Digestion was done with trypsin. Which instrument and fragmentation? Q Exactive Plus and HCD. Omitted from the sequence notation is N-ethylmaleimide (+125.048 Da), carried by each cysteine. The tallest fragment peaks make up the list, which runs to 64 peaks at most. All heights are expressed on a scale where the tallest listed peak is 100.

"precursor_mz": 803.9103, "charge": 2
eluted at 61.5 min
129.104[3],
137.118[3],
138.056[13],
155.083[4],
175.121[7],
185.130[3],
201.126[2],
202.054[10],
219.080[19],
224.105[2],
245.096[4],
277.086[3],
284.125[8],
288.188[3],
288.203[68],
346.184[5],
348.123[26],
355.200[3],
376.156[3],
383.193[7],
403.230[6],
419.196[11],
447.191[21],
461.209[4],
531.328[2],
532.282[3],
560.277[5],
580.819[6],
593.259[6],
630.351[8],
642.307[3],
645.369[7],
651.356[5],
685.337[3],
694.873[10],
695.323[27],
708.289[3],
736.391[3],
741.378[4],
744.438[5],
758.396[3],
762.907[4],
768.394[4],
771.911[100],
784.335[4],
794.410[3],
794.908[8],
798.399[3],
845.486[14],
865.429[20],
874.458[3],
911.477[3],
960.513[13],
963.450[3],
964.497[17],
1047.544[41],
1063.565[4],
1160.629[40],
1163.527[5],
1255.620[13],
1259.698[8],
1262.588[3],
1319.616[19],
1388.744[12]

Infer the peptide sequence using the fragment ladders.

Precursor: m/z 803.9103; charge: 2+; neutral mass: 1605.806 Da.

The y-ion series, read from the C-terminus, with a start of 19.018 (water plus a proton):
y1 175.121: +156.103 = R
y2 288.203: +113.082 = L/I
y3 403.230: +115.027 = D
y4 531.328: +128.098 = K
y5 645.369: +114.041 = N
y6 744.438: +99.069 = V
y7 845.486: +101.048 = T
y8 960.513: +115.027 = D
y9 1047.544: +87.031 = S
y10 1160.629: +113.085 = L/I
y11 1259.698: +99.069 = V
y12 1388.744: +129.046 = E
MH+ minus the last y ion: 218.07 = a gap that may be A + M(+15.99), or M + S (this step gives no order)

b ladder, starting at 1.007 for a proton, read from the N-terminus:
b2 219.080: +218.073 = a gap that may be A + M(+15.99), or M + S (this step gives no order)
b3 348.123: +129.043 = E
b4 447.191: +99.068 = V
b5 560.277: +113.086 = L/I
b ion 1319.616: +759.339 = unidentified residues
(MH+ - H2O) less the final b ion: 269.19 = a gap that may be L/I + R (this step gives no order)

Sequence with mass gaps: <gap 218.073>EVLSDTVNKDLR. Read L as L or I.

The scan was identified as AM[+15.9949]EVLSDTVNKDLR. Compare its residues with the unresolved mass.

218.073: AM[+15.9949], 218.073 by calculation
Calculated mass 1605.803 Da; observed 1605.806 Da.

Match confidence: 99%
Peak identities: y1 = 175.121, y2 = 288.203, y3 = 403.230, y4 = 531.328, y5 = 645.369, y6 = 744.438, y7 = 845.486, y8 = 960.513, y9 = 1047.544, y10 = 1160.629, y10^2 = 580.819, y11 = 1259.698, y11^2 = 630.351, y12 = 1388.744, y12^2 = 694.873, y13^2 = 768.394, b2 = 219.080, b3 = 348.123, b4 = 447.191, b5 = 560.277, b12 = 1319.616, y13-CH4SO^2 = 736.391, b2-CH4SO = 155.083, b3-CH4SO = 284.125, b4-CH4SO = 383.193, b12-CH4SO = 1255.620, a4 = 419.196, a5 = 532.282, parent-CH4SO^2 = 771.911, parent-H2O^2 = 794.908, int. LS = 201.126, int. M[+15.9949]E = 277.086, int. M[+15.9949]EV = 376.156
Probable second peptide in the scan: LGEDQVVGLPHDGNR, charge 2, m/z 803.40; its peaks: y3 = 346.184, y4 = 461.209, b6 = 642.307, y6 = 695.323, b7 = 741.378, b8 = 798.399, y8 = 865.429, y9 = 964.497, y10 = 1063.565